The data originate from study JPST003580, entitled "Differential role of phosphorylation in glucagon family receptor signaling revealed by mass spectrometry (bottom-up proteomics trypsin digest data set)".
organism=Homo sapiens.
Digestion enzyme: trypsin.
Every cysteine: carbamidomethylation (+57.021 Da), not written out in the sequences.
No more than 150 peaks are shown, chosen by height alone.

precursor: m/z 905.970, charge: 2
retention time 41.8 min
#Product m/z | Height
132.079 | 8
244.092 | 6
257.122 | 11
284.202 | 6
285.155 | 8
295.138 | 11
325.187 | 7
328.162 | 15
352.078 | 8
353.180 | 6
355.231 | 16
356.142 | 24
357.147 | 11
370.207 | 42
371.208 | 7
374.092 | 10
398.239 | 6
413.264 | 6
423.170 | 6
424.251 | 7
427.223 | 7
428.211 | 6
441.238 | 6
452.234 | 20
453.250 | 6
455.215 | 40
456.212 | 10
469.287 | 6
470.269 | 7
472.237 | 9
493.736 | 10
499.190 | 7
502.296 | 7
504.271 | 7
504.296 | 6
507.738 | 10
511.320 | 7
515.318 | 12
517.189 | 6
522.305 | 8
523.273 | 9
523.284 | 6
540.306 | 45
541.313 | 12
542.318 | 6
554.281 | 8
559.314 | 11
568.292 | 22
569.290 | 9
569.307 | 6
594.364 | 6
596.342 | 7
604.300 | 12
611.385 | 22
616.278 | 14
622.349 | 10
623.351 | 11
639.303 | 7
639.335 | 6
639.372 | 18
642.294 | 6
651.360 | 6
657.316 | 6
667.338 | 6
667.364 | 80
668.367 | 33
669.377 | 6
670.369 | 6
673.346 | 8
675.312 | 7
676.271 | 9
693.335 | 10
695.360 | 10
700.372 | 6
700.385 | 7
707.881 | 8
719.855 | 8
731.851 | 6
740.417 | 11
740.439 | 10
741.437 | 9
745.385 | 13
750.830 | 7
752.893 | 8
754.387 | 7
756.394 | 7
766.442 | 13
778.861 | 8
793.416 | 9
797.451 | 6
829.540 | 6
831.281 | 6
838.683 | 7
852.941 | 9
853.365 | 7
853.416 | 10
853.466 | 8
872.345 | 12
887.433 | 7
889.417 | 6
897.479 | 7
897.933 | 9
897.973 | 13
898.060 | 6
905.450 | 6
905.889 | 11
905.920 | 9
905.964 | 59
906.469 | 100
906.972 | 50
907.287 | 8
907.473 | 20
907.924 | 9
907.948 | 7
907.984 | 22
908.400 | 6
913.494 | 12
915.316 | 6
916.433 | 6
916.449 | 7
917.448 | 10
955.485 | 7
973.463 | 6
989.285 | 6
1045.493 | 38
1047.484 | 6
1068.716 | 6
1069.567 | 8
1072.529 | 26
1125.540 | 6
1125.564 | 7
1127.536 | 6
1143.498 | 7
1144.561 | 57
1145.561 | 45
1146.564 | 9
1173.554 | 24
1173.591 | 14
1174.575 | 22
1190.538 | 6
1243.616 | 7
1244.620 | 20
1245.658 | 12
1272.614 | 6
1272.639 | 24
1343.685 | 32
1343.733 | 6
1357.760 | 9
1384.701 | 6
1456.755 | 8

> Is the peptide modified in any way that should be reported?
No reportable modification.

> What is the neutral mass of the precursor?
The expression (m/z − 1.00728) × 2 evaluates to 1809.925 Da.

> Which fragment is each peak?
906.469 = prec 2+ 13C, 667.364 = b6, 905.964 = prec 2+, 1144.561 = y10, 906.972 = prec 2+ 13C2, 1145.561 = y10 13C, 455.215 = b4, 1045.493 = y9, 668.367 = b6 13C, 356.142 = b3, 568.292 = b5, 907.473 = prec 2+ 13C3, 639.372 = a6, 766.442 = b7, 559.314 = y5, 357.147 = b3 13C, 569.290 = b5 13C, 1146.564 = y10 13C2, 502.296 = y4, 1243.616 = y11, 916.449 = y8, 1127.536 = y10-NH3

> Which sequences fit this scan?
PEEVLVVENDQGEVVR, probability 99%

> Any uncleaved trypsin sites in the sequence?
No missed sites.

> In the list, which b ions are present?
b3, b4, b5, b6 and b7.